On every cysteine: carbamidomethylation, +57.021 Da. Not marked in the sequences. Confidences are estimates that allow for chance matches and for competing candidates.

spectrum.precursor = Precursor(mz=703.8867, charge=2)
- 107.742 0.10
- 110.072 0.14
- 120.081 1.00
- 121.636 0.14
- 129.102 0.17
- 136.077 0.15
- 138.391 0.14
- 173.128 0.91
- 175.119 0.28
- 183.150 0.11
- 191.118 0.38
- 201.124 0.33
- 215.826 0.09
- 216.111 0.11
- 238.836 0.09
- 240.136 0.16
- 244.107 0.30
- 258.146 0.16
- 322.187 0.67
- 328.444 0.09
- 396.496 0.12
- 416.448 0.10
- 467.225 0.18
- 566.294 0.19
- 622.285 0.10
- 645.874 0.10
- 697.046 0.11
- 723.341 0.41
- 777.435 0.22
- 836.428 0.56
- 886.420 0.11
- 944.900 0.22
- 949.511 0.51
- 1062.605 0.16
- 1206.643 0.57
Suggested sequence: TVGSLLLTNADFR, 0.99
Modified residues: none; Calculated monoisotopic mass: 1405.7565 Da; Error: +1.6 ppm; Bond coverage: 8 of 12; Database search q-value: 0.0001; Source protein: Bactericidal permeability-increasing protein (ASPBRDRAFT_136066, A0A1L9U708); Measured neutral mass: 1405.759 Da; Residues the ladder does not order: T1-V2, T8-D11
Fragment ions: 175.12 is y1+, 322.19 is y2+, 723.34 is y6+, 836.43 is y7+, 949.51 is y8+, 1062.61 is y9+, 1206.64 is y11+, 201.12 is b2+, 258.15 is b3+, 240.14 is b3-H2O+, 173.13 is a2+, 120.08 is imm F

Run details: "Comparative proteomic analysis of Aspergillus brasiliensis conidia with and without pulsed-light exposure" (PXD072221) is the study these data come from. Derived from Aspergillus brasiliensis CBS 101740. Recorded for this sample: strain: CBS 101740; material: conidia; treatment: untreated control; dose: 0 J/cm2. Protein cleavage by trypsin. Instrument used: Q Exactive HF.